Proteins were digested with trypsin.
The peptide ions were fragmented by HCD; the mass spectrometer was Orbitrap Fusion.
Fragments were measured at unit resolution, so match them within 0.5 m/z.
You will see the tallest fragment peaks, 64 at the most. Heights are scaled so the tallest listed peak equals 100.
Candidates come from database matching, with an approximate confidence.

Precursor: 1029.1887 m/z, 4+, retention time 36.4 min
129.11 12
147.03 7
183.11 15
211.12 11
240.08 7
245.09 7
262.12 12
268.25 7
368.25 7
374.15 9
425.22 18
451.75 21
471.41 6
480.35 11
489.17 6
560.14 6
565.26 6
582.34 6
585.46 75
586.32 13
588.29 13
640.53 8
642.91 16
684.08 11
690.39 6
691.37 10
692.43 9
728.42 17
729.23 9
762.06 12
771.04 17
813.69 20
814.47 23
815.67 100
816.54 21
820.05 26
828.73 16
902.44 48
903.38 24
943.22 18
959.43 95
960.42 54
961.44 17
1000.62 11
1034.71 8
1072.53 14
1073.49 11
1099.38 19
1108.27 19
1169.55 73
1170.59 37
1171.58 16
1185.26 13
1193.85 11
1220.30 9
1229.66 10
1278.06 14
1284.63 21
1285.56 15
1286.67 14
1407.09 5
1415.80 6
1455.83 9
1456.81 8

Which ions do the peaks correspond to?
y8 at 959.43, y10^2 at 585.46, y10 at 1169.55, y8 M+1 at 960.42, y7 at 902.44, y10 M+1 at 1170.59, y7 M+1 at 903.38, y7^2 at 451.75, y11 at 1284.63, b21^2 at 1108.27, y3 at 425.22, b18^2 at 943.22, b15^2 at 771.04, y11^2 at 642.91, y11 M+1 at 1285.56, y9 at 1072.53, y4 at 588.29, y1-H2O at 129.11, y2 at 262.12, b23^2 at 1193.85, y9 M+1 at 1073.49, y8^2 at 480.35, y5 at 691.37, b24-H2O^2 at 1220.30, b20-H2O^2 at 1034.71, b2-H2O at 240.08, b3-H2O at 368.25, y1 at 147.03, y2-NH3 at 245.09, b5-NH3 at 565.26, b27^2 at 1415.80, b5 at 582.34

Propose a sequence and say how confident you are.
QEKPVNGEDKGDSGVDTQNSEGNADEEDPLGPNCYYDK [secure]

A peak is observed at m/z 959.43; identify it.
m/z 959.43 is y8: the last 8 residues (GPNCYYDK), charge 1+.